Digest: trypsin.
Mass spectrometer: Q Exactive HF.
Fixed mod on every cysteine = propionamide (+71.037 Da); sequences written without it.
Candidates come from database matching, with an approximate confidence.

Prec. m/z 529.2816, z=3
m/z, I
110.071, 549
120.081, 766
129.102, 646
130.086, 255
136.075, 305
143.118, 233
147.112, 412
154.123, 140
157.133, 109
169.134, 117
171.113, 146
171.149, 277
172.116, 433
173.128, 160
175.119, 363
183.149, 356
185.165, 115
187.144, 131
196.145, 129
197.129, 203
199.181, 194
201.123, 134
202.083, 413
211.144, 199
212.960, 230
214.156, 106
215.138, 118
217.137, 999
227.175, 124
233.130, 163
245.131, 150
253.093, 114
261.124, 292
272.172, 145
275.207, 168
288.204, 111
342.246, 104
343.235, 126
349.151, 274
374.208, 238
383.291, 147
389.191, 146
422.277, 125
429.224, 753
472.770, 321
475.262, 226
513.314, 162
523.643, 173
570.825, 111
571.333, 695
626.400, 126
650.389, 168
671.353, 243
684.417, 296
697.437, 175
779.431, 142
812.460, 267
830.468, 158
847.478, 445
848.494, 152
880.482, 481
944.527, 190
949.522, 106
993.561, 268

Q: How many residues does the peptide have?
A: Its length is 13 residues.

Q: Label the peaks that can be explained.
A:
147.112,y1 +K
275.207,y2 +K
422.277,y3 +F
650.389,y5 +DL
779.431,y6 +E
880.482,y7 +T
993.561,y8 +L
570.825,y9^2 +F
671.353,y11^2 +SN
245.131,b2 +ML
129.102,y1-18
130.086,y1-17
217.137,a2
349.151,SNF internal
120.081,imm. F

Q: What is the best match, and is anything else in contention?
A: MLSNFLTEDLFKK, near certain, 99%
Further peaks fit a co-eluting peptide: LPYLPWIR, charge 2, m/z 529.31; its peaks: y1 175.119, b2 211.144, y2 288.204, b3 374.208, y4 571.333, y5 684.417, y6 847.478